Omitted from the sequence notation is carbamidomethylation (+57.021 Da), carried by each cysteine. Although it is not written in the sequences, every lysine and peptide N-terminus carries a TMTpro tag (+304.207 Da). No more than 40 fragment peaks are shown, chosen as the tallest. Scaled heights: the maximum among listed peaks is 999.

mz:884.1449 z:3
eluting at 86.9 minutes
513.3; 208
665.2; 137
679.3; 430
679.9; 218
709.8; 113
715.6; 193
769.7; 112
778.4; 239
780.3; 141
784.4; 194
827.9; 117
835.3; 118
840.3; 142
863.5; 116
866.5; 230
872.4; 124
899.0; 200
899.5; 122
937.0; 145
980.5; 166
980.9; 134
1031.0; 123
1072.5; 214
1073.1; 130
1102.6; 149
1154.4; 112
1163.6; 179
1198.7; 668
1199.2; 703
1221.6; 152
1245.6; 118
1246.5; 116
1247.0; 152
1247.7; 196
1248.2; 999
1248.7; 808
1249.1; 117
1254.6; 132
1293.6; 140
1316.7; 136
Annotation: 1293.6 [y12] | 937.0 [y14++] | 778.4 [b4] | 679.3 [b6++] | 835.3 [b9++] | 863.5 [b10++] | 899.0 [b11++] | 980.5 [b12++] | 1031.0 [b13++] | 1163.6 [b15++] | 1198.7 [b16++] | 1248.2 [b17++] | 1154.4 [b15-H2O++]
Suggested sequence: LNMDKFPLTGAYTTYAVH, 99%
Precursor error: +0.3 ppm | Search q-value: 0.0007 | Source protein: Alkaline phosphatase (KY5_4199c, A0A291QCJ4) | Location: 81-98 | Observed mass: 2649.413 Da | Peptide ends: one end was not made by the enzyme | Residues the ladder does not order: L1-D4, K5-F6, P7-T9, T14-Y15

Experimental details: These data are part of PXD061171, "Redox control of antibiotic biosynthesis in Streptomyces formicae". Organism: Streptomyces formicae. Recorded for this sample: material: whole-cell biomass; medium: SFM agar; time: 5 days growth. The sample was digested using trypsin. These are CID spectra acquired on Orbitrap Eclipse. The fragment scans are low resolution (about ±0.5 m/z).